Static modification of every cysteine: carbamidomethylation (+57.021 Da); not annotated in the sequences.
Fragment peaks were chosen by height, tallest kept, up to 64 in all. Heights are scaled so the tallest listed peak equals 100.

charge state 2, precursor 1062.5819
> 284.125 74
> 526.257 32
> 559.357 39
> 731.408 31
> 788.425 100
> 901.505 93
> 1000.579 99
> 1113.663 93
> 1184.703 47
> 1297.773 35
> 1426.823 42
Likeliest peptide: SVDPADLELAIVLGGDGTILR
Confidence in the match: good
Modified residues: none; Theoretical neutral mass: 2123.1474 Da; Mass error: +0.9 ppm; Explained intensity: 95%; Bond coverage: 9 of 20; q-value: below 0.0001; Neutral mass: 2123.149 Da; Residues whose order the peaks leave open: S1-L7, G15-D16, G17-R21
Peak labels: 559.357 (y5); 731.408 (y7); 788.425 (y8); 901.505 (y9); 1000.579 (y10); 1113.663 (y11); 1184.703 (y12); 1297.773 (y13); 1426.823 (y14); 284.125 (b3-H2O)

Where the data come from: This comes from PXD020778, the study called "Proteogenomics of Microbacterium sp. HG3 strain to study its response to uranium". Organism: Microbacterium sp. Peptides were generated by digestion with trypsin. Instrument of acquisition: Q Exactive HF.